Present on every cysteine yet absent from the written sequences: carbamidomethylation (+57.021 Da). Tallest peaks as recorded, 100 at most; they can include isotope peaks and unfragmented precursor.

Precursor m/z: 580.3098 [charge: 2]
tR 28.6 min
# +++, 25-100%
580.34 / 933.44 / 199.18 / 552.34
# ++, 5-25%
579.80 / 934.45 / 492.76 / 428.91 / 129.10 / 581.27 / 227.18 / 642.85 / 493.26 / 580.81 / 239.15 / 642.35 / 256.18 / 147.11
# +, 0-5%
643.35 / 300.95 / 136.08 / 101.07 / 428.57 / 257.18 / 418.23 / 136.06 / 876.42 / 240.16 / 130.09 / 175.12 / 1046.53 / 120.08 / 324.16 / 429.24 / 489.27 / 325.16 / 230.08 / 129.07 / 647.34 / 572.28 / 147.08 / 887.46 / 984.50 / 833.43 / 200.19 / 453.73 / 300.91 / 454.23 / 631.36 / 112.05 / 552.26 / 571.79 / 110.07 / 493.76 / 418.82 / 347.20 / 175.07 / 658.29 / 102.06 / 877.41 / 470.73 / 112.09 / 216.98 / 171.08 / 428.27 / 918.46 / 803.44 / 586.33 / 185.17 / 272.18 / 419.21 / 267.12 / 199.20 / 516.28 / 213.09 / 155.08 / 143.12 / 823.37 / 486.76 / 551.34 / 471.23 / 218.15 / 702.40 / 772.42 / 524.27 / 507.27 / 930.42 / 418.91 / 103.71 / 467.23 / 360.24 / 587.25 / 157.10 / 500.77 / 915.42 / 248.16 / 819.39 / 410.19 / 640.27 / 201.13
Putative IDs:
#1 IIGGGDSAAAAEK	high, 98%
Modifications: none
Formula: C48H82N14O19
Calculated mass: 1158.5881 Da
Share of listed intensity explained: 29%
Source protein: Phosphoglycerate kinase (pgk, A0A1D2KJJ8)
Organism: Brochothrix thermosphacta
Precursor neutral mass: 1158.605 Da
Cleavage: one end was not made by the enzyme
Matched peaks: [(102.06, "imm(E)"), (129.10, "y1-H2O"), (130.09, "y1-NH3"), (147.11, "y1"), (199.18, "a2"), (200.19, "a2 isotope"), (227.18, "b2"), (230.08, "internal-GGD"), (347.20, "y3"), (418.23, "y4"), (467.23, "y11++"), (489.27, "y5"), (647.34, "y7"), (819.39, "y9"), (876.42, "y10"), (877.41, "y10 isotope"), (915.42, "y11-H2O"), (933.44, "y11"), (934.45, "y11 isotope"), (1046.53, "y12")]

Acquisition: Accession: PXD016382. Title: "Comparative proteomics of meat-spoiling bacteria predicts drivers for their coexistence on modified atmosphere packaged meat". The sample: material: bacterial cells; medium: meat simulation medium; time: exponential growth phase. Protein digestion was performed with trypsin. Which instrument and fragmentation? Q Exactive HF-X and HCD.